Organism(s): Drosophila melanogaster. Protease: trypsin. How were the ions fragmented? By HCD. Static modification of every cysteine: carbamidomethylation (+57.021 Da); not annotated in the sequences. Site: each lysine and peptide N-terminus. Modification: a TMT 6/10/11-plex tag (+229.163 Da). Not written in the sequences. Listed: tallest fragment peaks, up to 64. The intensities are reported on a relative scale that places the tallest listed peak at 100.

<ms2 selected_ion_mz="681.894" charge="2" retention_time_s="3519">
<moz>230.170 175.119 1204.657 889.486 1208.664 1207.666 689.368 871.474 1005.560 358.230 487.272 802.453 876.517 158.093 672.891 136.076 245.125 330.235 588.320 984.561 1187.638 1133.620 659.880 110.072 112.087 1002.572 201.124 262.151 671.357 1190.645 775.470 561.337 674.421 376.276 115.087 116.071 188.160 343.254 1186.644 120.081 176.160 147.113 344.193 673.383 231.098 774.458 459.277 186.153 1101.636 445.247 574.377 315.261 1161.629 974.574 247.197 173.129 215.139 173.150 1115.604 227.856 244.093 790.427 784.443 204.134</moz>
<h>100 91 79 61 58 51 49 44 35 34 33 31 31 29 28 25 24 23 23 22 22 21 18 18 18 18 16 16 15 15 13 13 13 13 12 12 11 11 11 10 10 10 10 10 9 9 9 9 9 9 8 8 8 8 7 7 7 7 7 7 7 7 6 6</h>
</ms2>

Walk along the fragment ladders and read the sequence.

Neutral precursor mass: 1361.773 Da, from m/z 681.894 at charge 2+.

y ladder, read from the C-terminal end, beginning with water plus a proton (19.018):
y1 175.119: +156.101 = R
y2 262.151: +87.032 = S
y ion 561.337: +299.186 = a gap, not read here
y ion 674.421: +113.084 = L/I
y ion 775.470: +101.049 = T
y ion 876.517: +101.047 = T
y ion 1005.560: +129.043 = E
Last y ion to whole peptide (MH+): 357.22 = Q with the terminal +229.16

b series | from N-terminus | start H+ (1.007):
b1 358.230: +357.223 = Q with the terminal +229.16
b2 487.272: +129.042 = E
b3 588.320: +101.048 = T
b4 689.368: +101.048 = T
b5 802.453: +113.085 = L/I
b6 889.486: +87.033 = S
b7 1002.572: +113.086 = L/I
b8 1101.636: +99.064 = V
MH+ minus water minus the last b ion: 243.13 = a gap that could be R + S

Assigned peptide QETTLSLVSR, theoretical mass 1361.772 Da. Caveat: nothing in these steps tells L from I.

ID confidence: high, 99%
Assignments:
- tag ion, 230.170
- y1+, 175.119
- b6+, 889.486
- b4+, 689.368
- b6-H2O+, 871.474
- y9+, 1005.560
- b1+, 358.230
- b2+, 487.272
- b5+, 802.453
- y8+, 876.517
- y1-NH3+, 158.093
- precursor-H2O++, 672.891
- y2-NH3+, 245.125
- a1+, 330.235
- b3+, 588.320
- b7-H2O+, 984.561
- imm. R-NH3, 112.087
- b7+, 1002.572
- LS internal, 201.124
- y2+, 262.151
- b4-H2O+, 671.357
- y7+, 775.470
- y5+, 561.337
- y6+, 674.421
- y3-NH3+, 344.193
- precursor-NH3++, 673.383
- ET internal, 231.098
- a5+, 774.458
- a2+, 459.277
- b8+, 1101.636
- a7+, 974.574
- LS-CO internal, 173.129
- TL internal, 215.139
- b5-H2O+, 784.443